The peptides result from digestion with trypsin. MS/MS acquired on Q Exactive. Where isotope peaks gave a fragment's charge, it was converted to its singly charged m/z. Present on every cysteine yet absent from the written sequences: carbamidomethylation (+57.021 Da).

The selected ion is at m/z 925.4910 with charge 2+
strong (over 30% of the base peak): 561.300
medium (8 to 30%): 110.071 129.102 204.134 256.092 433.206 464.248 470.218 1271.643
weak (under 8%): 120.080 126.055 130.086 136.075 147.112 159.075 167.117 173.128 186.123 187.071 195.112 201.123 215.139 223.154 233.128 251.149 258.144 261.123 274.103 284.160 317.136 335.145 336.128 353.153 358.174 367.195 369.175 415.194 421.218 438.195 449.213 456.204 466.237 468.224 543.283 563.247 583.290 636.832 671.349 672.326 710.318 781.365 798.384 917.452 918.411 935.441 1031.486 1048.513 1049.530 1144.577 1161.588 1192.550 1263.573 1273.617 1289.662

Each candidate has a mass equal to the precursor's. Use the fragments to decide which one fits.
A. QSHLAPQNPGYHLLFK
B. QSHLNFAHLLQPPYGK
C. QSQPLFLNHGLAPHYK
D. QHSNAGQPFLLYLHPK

(B)
Match counts for b and y ions: 3 for A, 12 for B, 1 for C and 2 for D.

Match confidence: very high, 99%
Peaks accounted for:
ion	m/z
y1	147.112
y2	204.134
y3	367.195
y4	464.248
y5	561.300
b3	353.153
b4	466.237
b7	798.384
b8	935.441
b8^2	468.224
b9	1048.513
b11	1289.662
y1-H2O	129.102
y1-NH3	130.086
y2-H2O	186.123
y6-NH3	672.326
b3-H2O	335.145
b3-NH3	336.128
b4-NH3	449.213
b5-NH3	563.247
b6-NH3	710.318
b7-NH3	781.365
b8-NH3	918.411
b9-NH3	1031.486
b10-NH3	1144.577
b11-H2O	1271.643
b11-NH3^2	636.832
int. PP-CO	167.117
int. PP	195.112
int. HL-CO	223.154
int. PY-CO	233.128
int. HL	251.149
int. PY	261.123
int. PPY	358.174
int. PPYG	415.194
immonium H	110.071
immonium F	120.080
immonium Y	136.075